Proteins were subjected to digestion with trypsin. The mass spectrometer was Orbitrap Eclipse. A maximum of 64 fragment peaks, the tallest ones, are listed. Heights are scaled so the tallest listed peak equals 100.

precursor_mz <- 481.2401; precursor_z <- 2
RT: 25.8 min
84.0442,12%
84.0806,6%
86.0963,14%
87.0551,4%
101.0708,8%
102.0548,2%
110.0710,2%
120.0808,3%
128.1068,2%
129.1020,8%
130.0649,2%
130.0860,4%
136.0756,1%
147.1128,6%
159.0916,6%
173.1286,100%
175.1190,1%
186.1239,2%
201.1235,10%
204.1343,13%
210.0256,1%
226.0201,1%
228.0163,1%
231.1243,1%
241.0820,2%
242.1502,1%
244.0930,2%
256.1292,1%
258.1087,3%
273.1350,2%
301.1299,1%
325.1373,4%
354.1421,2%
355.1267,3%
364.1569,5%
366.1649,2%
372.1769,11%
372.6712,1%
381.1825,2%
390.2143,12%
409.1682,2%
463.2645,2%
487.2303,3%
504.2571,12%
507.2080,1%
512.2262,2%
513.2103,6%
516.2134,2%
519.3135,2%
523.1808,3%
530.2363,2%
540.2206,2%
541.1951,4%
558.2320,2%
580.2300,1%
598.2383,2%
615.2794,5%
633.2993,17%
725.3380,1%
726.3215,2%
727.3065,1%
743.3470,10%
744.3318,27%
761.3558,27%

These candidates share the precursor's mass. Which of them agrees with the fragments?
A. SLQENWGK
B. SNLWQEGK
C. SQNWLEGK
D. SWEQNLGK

Candidate A, SLQENWGK. The matched b and y ions number 8 for A, 3 for B, 3 for C and 2 for D.

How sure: 99%
Peaks accounted for: 173.1286 (a2); 744.3318 (y6-NH3); 761.3558 (y6); 633.2993 (y5); 86.0963 (Imm-L/I); 204.1343 (y2); 84.0442 (Imm-E-H2O); 390.2143 (y3); 504.2571 (y4); 372.1769 (y6-H2O²⁺); 201.1235 (b2); 743.3470 (y6-H2O); 101.0708 (Imm-Q); 129.1020 (y1-H2O); 159.0916 (Imm-W); 84.0806 (Imm-K-NH3); 147.1128 (y1); 130.0860 (y1-NH3); 87.0551 (Imm-N); 487.2303 (y4-NH3); 258.1087 (int QE); 273.1350 (int NW-CO); 558.2320 (int QENW); 381.1825 (y6²⁺); 186.1239 (y2-H2O); 102.0548 (Imm-E); 244.0930 (int EN); 372.6712 (y6-NH3²⁺); 301.1299 (int NW); 242.1502 (int LQ)